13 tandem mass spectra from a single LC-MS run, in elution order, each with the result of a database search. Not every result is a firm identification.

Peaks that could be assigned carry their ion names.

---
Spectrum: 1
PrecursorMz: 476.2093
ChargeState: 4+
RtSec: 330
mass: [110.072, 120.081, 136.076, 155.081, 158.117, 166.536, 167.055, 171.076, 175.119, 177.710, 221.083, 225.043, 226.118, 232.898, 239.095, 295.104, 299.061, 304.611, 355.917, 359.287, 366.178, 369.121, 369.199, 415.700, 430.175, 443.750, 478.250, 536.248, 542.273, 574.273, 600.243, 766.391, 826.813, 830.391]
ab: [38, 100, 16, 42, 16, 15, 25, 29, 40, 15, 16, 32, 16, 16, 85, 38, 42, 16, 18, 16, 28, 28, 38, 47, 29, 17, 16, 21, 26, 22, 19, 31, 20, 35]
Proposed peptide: not identified

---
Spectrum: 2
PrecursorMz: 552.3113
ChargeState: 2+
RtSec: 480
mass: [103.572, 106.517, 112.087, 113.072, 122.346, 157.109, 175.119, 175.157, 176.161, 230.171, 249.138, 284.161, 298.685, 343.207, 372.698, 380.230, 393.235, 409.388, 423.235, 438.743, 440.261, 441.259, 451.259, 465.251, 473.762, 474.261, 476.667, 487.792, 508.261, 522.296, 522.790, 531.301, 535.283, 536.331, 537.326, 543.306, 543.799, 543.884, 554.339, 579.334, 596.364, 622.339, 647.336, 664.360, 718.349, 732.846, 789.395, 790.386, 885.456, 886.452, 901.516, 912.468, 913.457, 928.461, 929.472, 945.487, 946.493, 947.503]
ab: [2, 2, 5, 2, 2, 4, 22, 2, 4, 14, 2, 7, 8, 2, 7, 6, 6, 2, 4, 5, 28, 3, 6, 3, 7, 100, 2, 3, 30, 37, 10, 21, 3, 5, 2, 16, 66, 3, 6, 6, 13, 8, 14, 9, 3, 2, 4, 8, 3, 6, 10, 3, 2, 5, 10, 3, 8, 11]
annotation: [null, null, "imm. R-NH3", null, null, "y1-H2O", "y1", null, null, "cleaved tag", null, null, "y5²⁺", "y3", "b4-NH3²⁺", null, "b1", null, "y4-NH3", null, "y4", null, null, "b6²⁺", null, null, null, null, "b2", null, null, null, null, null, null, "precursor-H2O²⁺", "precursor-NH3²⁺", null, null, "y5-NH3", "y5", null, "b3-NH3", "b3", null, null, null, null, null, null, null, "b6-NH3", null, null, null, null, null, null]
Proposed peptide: (tmt)-YDRPPAR (likely)

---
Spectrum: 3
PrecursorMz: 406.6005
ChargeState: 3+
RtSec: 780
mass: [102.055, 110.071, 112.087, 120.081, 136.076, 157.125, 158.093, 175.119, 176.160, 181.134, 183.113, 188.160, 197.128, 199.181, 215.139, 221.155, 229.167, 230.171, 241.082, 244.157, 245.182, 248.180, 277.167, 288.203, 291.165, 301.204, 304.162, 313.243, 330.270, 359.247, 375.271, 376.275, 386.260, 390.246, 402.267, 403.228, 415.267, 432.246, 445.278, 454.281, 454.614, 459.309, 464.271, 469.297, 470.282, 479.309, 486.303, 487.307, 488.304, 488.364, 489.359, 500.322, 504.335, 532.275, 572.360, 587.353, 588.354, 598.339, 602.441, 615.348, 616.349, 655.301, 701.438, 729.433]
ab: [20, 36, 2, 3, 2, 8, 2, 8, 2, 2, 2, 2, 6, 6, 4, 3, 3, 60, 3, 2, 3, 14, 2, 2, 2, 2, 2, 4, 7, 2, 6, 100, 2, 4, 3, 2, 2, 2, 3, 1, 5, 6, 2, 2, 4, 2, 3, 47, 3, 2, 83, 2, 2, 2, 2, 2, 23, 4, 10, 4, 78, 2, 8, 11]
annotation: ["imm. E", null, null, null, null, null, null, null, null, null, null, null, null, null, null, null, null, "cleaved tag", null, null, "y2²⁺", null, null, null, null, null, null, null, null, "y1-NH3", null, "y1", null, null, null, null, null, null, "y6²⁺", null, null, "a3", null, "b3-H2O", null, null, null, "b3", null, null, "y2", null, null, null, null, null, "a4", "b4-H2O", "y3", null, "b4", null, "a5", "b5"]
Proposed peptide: (tmt)-VSAELLK(tmt) (possible) or (tmt)-GSIEILK(tmt) (unlikely)
More than one sequence is compatible with the scan.

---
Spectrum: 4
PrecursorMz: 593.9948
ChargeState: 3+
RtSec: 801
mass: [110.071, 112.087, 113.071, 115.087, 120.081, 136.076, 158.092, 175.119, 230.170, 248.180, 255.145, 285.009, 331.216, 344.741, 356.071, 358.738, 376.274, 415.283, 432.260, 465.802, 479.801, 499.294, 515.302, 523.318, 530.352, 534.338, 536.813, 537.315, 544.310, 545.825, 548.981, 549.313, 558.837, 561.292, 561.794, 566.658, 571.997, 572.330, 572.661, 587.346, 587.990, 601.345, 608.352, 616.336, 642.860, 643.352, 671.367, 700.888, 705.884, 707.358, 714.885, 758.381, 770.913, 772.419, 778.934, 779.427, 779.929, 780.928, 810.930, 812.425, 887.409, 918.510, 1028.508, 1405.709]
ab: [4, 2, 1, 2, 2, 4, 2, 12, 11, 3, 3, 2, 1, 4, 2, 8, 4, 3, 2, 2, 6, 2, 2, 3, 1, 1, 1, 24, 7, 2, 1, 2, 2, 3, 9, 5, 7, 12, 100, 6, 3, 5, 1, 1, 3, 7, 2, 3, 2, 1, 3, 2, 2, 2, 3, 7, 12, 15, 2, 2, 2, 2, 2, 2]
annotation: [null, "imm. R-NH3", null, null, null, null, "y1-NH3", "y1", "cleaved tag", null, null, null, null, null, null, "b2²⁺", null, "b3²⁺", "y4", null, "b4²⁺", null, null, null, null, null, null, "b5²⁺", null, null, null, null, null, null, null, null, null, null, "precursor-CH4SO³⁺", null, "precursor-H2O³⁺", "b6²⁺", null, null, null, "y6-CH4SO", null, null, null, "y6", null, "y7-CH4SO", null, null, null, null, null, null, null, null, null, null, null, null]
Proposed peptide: (tmt)-K(tmt)ELEDQM(ox)GSLR (likely)

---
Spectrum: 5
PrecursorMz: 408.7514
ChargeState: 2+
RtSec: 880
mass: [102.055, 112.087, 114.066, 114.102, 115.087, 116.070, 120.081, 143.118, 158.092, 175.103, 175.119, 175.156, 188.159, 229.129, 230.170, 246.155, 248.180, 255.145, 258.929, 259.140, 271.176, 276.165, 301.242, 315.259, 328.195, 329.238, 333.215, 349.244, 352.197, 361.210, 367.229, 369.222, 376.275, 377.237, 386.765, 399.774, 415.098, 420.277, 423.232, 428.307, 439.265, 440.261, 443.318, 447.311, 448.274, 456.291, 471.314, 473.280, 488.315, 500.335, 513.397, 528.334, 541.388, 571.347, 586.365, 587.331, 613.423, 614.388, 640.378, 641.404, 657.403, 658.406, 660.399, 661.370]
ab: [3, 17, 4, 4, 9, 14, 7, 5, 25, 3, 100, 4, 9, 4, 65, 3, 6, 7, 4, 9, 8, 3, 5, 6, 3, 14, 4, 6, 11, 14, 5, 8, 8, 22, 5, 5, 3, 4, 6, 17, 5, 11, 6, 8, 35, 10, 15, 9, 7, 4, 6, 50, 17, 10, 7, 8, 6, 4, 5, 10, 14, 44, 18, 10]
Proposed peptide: no peptide assigned

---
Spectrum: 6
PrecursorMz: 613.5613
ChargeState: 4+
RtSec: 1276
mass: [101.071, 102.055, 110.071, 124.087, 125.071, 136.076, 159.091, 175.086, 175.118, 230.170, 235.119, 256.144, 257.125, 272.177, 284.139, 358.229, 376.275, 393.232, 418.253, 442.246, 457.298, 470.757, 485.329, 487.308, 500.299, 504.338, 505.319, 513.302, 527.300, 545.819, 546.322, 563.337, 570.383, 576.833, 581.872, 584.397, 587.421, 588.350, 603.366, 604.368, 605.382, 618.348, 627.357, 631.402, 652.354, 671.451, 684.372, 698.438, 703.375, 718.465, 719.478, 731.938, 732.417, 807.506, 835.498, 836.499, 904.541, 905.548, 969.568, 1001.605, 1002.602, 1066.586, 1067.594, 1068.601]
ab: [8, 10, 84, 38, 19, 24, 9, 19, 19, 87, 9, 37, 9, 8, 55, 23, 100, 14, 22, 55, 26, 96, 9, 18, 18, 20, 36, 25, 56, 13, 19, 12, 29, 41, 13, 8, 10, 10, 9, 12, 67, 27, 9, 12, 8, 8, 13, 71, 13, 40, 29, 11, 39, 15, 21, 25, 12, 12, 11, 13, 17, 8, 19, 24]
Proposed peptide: not identified

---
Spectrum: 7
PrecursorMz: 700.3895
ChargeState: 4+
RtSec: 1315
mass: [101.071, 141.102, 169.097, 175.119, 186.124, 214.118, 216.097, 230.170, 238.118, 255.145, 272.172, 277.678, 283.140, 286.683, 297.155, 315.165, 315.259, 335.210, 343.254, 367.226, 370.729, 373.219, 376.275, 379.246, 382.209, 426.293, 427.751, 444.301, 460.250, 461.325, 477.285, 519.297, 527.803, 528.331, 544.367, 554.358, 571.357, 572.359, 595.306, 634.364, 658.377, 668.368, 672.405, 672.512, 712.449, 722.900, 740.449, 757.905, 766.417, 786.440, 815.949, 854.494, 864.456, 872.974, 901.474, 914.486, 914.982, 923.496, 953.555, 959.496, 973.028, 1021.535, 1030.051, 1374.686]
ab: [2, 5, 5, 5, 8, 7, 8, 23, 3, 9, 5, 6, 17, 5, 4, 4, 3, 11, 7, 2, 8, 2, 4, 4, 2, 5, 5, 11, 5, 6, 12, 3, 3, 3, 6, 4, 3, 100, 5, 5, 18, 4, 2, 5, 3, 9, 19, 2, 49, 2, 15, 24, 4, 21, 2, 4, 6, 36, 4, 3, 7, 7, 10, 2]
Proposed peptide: not identified

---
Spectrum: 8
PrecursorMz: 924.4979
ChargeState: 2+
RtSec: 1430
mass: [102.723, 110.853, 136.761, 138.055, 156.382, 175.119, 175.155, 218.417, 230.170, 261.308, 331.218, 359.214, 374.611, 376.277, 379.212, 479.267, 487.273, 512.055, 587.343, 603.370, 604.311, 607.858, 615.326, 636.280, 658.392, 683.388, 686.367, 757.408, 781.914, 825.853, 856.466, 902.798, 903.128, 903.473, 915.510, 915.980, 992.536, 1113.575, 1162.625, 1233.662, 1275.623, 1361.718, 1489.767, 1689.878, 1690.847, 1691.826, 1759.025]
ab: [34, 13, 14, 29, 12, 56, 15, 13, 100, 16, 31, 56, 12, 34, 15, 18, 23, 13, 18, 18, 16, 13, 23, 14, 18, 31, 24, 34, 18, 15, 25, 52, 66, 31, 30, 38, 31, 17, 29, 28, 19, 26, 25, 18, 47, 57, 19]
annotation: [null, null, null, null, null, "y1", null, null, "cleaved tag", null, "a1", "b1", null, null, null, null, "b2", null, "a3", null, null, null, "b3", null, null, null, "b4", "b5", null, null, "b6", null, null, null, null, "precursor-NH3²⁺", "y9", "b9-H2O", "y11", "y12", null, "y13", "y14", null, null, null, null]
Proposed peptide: (tmt)-EQQAAVTSSIVQAMR (probable)
Explained intensity: 45% | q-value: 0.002 | Source protein: Enhancer of mRNA-decapping protein 4 (EDC4, A0A1D5P1Q3) | Residues: 1235-1249

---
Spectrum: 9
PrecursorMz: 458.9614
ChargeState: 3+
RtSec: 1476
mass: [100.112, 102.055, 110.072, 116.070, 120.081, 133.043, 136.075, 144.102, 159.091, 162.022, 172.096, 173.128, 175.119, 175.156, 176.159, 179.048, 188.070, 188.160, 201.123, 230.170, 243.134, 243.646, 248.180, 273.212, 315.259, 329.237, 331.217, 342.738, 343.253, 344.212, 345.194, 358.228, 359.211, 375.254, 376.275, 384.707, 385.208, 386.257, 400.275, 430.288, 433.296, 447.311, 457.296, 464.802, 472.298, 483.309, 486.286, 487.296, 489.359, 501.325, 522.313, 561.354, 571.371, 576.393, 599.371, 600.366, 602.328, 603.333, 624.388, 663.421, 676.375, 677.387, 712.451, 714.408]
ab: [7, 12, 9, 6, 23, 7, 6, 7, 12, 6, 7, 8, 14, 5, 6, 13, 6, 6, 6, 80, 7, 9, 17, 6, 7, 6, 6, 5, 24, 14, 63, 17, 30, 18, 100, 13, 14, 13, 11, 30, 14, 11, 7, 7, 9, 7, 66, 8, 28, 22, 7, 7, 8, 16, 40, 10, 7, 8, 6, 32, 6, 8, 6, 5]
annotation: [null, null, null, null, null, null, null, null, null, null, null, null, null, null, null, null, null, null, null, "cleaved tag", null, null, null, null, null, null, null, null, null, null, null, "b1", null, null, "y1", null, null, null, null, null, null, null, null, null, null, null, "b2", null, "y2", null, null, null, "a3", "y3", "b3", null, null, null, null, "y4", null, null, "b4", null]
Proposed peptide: (tmt)-QQLLSSLK(tmt) (confident)
Explained intensity: 39% | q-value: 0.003 | Source protein: Anaphase-promoting complex subunit 2 (ANAPC2, A0A8V1ADL6) | Residues: 443-450

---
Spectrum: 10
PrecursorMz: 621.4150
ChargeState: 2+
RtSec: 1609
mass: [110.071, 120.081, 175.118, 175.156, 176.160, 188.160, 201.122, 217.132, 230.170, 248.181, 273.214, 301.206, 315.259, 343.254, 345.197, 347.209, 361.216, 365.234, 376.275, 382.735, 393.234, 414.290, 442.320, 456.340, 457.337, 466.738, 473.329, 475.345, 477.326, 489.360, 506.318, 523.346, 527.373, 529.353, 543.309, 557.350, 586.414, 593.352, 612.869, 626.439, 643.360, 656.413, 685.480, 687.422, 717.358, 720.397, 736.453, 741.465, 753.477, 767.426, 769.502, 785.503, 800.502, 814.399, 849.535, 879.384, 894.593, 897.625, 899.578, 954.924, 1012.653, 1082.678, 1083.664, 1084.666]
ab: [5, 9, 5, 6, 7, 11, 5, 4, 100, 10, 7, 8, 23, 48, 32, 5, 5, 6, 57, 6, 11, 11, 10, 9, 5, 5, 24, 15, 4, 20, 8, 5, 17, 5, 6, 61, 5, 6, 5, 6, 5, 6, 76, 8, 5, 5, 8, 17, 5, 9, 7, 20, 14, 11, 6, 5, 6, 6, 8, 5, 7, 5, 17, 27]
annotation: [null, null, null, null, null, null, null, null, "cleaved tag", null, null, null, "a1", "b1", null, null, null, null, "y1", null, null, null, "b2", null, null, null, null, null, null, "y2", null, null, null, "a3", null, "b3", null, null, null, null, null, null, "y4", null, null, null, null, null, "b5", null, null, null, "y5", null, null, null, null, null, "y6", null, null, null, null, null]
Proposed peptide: (tmt)-LVDPVLK(tmt) (possible)

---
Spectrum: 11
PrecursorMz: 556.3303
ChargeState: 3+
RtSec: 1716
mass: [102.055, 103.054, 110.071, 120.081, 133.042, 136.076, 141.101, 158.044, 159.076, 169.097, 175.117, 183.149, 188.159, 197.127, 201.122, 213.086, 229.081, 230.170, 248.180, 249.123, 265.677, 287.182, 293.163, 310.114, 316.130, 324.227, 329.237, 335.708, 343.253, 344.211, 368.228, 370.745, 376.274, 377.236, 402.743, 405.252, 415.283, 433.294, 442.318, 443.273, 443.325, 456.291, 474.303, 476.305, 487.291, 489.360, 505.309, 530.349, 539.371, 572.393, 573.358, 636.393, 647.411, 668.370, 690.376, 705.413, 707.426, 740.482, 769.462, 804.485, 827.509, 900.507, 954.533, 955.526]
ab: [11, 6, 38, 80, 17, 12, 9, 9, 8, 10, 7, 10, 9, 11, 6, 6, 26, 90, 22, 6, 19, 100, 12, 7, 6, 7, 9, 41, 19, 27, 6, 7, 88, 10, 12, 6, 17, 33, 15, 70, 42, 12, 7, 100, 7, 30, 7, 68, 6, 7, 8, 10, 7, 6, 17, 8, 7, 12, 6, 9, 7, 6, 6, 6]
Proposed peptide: not identified

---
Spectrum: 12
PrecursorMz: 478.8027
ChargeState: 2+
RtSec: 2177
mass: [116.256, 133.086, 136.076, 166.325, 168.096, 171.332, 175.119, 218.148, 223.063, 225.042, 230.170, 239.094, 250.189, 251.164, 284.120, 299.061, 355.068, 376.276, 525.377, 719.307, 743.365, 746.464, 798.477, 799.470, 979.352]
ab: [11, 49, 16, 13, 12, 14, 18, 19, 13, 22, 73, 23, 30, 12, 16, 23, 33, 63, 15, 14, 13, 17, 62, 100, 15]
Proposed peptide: unknown

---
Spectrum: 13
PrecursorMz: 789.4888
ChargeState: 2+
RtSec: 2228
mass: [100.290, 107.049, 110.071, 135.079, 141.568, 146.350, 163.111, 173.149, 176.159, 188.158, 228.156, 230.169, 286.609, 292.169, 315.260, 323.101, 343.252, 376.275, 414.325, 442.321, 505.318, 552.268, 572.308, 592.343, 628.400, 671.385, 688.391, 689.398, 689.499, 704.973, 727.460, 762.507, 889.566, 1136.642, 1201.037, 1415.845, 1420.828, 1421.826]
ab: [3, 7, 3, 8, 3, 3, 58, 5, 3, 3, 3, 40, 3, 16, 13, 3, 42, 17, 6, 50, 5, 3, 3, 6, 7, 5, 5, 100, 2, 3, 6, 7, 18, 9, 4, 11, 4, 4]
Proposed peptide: no peptide assigned

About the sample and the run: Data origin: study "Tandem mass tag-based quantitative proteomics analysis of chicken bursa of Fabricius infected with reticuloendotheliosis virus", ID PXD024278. Taxonomy: Gallus gallus. Sample details: strain: specific-pathogen-free chicken; material: bursa of Fabricius; fraction: 5. Digestion of the proteins employed trypsin. Setup: Q Exactive Plus, HCD.